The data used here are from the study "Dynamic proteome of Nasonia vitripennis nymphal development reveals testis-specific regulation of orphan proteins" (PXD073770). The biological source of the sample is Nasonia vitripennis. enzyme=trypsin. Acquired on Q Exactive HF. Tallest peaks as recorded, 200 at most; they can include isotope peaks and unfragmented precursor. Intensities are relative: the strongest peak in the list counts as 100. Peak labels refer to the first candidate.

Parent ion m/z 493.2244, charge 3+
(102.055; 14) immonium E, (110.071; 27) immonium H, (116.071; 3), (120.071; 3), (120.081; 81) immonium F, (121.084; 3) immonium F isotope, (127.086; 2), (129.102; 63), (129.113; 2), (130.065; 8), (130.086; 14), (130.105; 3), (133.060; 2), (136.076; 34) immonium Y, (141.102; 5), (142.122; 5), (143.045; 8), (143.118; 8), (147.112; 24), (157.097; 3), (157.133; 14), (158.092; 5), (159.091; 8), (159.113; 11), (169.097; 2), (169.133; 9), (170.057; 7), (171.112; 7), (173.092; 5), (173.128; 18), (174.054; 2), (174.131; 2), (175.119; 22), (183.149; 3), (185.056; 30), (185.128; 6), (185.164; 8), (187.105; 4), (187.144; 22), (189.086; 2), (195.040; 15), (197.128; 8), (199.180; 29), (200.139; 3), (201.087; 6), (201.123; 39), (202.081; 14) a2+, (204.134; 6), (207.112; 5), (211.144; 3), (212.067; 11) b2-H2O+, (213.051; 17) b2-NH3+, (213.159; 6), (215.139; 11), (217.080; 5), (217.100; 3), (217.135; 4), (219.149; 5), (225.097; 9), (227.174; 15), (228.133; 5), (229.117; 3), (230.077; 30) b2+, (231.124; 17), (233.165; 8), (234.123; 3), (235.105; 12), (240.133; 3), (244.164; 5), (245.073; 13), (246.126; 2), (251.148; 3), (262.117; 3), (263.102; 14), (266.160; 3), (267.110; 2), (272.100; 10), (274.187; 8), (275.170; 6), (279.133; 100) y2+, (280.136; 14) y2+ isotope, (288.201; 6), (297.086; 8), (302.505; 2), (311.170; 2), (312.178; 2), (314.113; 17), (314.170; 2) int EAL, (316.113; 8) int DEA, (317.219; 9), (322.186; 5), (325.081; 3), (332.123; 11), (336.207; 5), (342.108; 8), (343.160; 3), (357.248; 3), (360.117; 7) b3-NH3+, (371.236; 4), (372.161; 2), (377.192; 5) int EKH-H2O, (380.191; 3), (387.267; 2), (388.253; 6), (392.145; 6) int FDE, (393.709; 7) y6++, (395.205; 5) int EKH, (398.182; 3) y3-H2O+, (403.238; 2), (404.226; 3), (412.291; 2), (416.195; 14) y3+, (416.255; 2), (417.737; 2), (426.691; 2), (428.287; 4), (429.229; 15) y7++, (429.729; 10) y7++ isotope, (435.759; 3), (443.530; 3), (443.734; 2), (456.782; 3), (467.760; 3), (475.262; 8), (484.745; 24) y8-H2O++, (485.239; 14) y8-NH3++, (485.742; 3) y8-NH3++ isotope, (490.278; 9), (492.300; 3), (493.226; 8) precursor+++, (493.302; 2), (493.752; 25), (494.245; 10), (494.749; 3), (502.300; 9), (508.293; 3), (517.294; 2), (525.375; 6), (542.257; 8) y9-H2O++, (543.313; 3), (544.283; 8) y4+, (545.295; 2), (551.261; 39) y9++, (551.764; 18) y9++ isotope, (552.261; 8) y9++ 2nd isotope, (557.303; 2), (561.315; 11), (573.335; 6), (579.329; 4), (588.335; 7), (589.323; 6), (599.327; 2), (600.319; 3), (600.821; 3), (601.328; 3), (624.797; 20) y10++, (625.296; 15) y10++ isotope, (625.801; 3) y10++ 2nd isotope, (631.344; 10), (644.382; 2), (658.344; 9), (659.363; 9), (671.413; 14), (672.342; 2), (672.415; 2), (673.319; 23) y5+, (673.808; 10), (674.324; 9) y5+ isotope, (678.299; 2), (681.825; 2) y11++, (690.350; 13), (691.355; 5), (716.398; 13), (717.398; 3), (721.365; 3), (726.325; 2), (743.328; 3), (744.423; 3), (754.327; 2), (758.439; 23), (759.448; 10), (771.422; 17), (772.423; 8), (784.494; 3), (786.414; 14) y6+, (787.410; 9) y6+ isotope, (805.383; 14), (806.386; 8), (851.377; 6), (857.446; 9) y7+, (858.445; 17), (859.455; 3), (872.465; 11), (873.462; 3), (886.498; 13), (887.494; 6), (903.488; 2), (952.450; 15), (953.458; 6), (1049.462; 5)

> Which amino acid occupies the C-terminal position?
Tyrosine (Y)

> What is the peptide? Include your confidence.
DNFDEALEKHPY - 99%

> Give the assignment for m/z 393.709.
The ion at m/z 393.709 is y6++, corresponding to the last 6 residues (LEKHPY), charge 2+.

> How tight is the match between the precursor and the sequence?
Against the calculated m/z of 493.2247, the error is -0.5 ppm.

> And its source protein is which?
Protein disulfide-isomerase (100121753, A0A7M7G6G1), residues 34 to 45.

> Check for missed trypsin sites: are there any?
1 missed: after K9.